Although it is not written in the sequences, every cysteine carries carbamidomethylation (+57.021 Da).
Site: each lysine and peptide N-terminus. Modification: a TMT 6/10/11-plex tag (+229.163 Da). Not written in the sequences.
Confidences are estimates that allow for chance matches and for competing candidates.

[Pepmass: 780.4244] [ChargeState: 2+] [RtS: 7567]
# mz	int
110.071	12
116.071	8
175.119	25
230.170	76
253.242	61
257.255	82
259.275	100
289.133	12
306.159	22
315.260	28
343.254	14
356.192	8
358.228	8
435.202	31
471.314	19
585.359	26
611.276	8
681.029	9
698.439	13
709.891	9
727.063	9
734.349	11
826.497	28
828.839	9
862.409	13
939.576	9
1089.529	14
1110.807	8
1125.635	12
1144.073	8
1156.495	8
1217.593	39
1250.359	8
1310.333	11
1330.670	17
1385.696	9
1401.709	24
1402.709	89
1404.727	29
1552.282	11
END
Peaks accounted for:
175.119	y1+ +R
306.159	y2+ +M
435.202	y3+ +E
734.349	y6+ +IAD
862.409	y7+ +Q
1089.529	y9+ +NI
1217.593	y10+ +Q
343.254	b1+ +I
471.314	b2+ +Q
585.359	b3+ +N
698.439	b4+ +I
826.497	b5+ +Q
939.576	b6+ +I
1125.635	b8+ +AD
289.133	y2-NH3+
315.260	a1+
356.192	int(QNI)
230.170	whole tag
Proposed sequence: IQNIQIADEMR
Probability: 0.99
Calculated monoisotopic mass: 1558.8340 Da | Share of listed intensity explained: 43% | Bonds covered: 9 of 10 | Species: Mytilus galloprovincialis | Precursor neutral mass: 1558.834 Da | Residues whose order the peaks leave open: A7-D8

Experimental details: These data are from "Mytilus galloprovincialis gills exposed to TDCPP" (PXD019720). Sample organism: Mytilus galloprovincialis. The sample: run type: fraction series; material: gills; mixed conditions: control, solvent control (acetone) and TDCPP 10 µg/L at 7 and 28 days; extract: high pH reversed-phase peptide fraction; fraction: fraction 4. The peptides result from digestion with trypsin. The mass spectrometer was LTQ Orbitrap Elite.